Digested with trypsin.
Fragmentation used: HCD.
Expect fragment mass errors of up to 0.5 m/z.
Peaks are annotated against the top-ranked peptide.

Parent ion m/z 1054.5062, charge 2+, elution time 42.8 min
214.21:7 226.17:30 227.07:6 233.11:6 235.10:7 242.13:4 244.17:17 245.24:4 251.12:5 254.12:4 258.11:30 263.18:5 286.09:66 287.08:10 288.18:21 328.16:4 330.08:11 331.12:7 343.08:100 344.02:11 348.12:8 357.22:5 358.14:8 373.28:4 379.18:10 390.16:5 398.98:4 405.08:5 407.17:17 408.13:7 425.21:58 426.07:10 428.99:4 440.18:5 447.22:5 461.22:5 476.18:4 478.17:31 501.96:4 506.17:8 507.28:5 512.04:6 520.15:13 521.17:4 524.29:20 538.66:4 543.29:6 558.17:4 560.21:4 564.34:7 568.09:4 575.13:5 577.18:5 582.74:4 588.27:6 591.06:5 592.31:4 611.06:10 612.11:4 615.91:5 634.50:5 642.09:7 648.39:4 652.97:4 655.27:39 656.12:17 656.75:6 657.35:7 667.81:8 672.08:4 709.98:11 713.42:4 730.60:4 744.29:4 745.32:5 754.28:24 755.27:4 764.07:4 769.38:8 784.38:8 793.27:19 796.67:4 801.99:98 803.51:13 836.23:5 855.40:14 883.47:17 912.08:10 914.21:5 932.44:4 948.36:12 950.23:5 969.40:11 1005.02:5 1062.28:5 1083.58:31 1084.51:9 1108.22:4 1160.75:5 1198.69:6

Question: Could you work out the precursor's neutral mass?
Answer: Neutral mass = 2 × (m/z − 1.00728) = 2106.998 Da.

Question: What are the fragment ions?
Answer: 288.18 = y2, 425.21 = y3, 524.29 = y4, 655.27 = y5, 754.28 = y6, 855.40 = y7, 969.40 = y8, 1083.58 = y9, 709.98 = y12^2+, 801.99 = y14^2+, 883.47 = y15^2+, 912.08 = y16^2+, 286.09 = b2, 343.08 = b3, 506.17 = b4, 407.17 = y3-H2O, 258.11 = a2, 478.17 = a4, 575.13 = a5, 426.07 = y3 isotope, 656.12 = y5 isotope, 755.27 = y6 isotope, 1084.51 = y9 isotope

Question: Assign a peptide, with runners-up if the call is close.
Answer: VWGYPSYGDNNTVMVHIR
Conf.: 99%

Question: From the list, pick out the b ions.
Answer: b2, b3 and b4.

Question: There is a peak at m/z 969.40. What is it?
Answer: The ion observed at m/z 969.40 is y8. It represents the last 8 residues (NTVMVHIR), charge 1+.

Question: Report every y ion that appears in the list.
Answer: y2, y3, y4, y5, y6, y7, y8, y9, y12, y14, y15 and y16.